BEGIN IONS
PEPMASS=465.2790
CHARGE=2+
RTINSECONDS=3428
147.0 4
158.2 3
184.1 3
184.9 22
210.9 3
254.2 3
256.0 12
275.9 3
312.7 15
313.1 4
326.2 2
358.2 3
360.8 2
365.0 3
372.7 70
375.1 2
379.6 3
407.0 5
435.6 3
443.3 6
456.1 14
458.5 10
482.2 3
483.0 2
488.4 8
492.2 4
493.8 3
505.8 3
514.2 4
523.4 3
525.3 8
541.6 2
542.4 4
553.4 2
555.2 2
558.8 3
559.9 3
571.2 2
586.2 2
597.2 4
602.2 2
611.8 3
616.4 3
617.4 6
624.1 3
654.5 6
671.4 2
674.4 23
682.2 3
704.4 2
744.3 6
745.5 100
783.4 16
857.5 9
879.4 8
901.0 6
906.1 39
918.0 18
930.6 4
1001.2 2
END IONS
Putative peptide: ALAGELVEK, probability 0.99
Modifications: none; Elemental formula: C41H72N10O14; Calculated monoisotopic mass: 928.5229 Da; Error: +22.0 ppm; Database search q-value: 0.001; Taxon: Desulfonema magnum; Residues the ladder does not order: A1-L2
Labelled peaks: 256.0: b3 | 358.2: y3-NH3 | 456.1: precursor-H2O++ | 488.4: y4 | 555.2: b6 | 617.4: y5 | 654.5: b7 | 674.4: y6 | 745.5: y7 | 783.4: b8

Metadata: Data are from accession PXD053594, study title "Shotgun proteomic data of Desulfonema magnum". The sample comes from Desulfonema magnum str. Montpellier. Conditions of this sample: material: cells; medium: malate; extract: whole-cell lysate, in-solution tryptic digest (shotgun). Digestion was done with trypsin. Measurements were performed with Bruker Daltonics amaZon series as the instrument. The fragment scans are low resolution (about ±0.5 m/z).